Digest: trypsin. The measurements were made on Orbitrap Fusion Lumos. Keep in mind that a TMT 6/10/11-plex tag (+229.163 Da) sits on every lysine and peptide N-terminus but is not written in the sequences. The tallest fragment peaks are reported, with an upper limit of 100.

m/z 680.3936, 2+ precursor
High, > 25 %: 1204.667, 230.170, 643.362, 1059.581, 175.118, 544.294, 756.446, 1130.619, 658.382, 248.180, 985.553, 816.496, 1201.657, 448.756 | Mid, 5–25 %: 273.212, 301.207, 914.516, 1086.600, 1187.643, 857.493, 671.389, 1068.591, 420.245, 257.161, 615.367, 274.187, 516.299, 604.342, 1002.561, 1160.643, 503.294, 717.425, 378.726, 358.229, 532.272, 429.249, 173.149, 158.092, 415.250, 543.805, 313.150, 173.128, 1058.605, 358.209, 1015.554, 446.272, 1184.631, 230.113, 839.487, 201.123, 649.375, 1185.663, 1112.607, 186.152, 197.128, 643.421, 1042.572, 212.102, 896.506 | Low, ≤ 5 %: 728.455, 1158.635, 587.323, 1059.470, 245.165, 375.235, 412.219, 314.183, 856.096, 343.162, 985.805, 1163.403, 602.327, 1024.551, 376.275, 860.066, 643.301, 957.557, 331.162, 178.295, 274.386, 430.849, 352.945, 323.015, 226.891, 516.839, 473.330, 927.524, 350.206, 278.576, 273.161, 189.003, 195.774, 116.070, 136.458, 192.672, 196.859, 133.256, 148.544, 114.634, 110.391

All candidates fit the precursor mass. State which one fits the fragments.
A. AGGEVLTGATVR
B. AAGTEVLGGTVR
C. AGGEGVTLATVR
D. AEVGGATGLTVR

AGGEVLTGATVR, listed as A. Matched b and y ions stand at 21 for A, 8 for B, 15 for C and 10 for D.

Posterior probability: 99%
What each peak is: 158.09: y1-NH3; 173.13: TV-CO internal; 175.12: y1; 201.12: TV internal; 212.10: TGA-H2O internal; 230.11: TGA internal; 230.17: whole tag; 257.16: y2-NH3; 273.21: a1; 274.19: y2; 301.21: b1; 331.16: TGAT internal; 343.16: GGEV internal; 358.21: y3-NH3; 358.23: b2; 375.24: y3; 415.25: b3; 429.25: y4-NH3; 446.27: y4; 503.29: y5; 516.30: a4; 544.29: b4; 604.34: y6; 615.37: a5; 643.36: b5; 671.39: parent-H2O++; 717.43: y7; 728.46: a6; 756.45: b6; 816.50: y8; 839.49: b7-H2O; 857.49: b7; 896.51: b8-H2O; 914.52: b8; 927.52: y9-H2O; 957.56: a9; 985.55: b9; 1002.56: y10; 1058.61: a10; 1059.58: y11; 1068.59: b10-H2O; 1086.60: b10; 1185.66: b11